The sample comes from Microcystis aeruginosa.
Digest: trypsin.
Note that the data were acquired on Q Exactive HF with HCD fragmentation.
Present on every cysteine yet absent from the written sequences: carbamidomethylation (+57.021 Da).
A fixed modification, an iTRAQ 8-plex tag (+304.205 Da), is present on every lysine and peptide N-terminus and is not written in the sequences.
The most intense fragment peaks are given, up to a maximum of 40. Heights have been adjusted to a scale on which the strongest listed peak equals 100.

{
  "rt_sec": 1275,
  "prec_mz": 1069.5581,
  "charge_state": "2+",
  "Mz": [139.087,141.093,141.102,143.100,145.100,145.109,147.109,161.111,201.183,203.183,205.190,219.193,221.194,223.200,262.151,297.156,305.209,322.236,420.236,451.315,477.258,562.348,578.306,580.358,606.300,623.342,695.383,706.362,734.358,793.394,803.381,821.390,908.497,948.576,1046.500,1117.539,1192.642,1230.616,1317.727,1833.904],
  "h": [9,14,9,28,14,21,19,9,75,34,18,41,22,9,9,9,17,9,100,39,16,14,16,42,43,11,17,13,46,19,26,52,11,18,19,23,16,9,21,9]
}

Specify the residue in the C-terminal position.
Lysine, written K.

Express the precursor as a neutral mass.
It is 2137.102 Da, since (m/z − 1.00728) × 2 gives that value.

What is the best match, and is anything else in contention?
DGEQSPGAALNVDEK
ID confidence: 0.99

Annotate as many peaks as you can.
internal PGAA 297.156
whole tag 305.209
b1 420.236
y1 451.315
b2 477.258
y2-H2O 562.348
a3 578.306
y2 580.358
b3 606.300
y3 695.383
a4 706.362
b4 734.358
a5 793.394
b5-H2O 803.381
b5 821.390
y5 908.497
b8 1046.500
b9 1117.539
b10 1230.616
y10 1317.727

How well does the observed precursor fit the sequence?
The m/z should be 1069.5629 in theory, so the error is -4.5 ppm.

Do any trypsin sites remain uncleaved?
Zero.

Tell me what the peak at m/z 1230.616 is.
The ion at m/z 1230.616 is b10, corresponding to the first 10 residues (DGEQSPGAAL), charge 1+.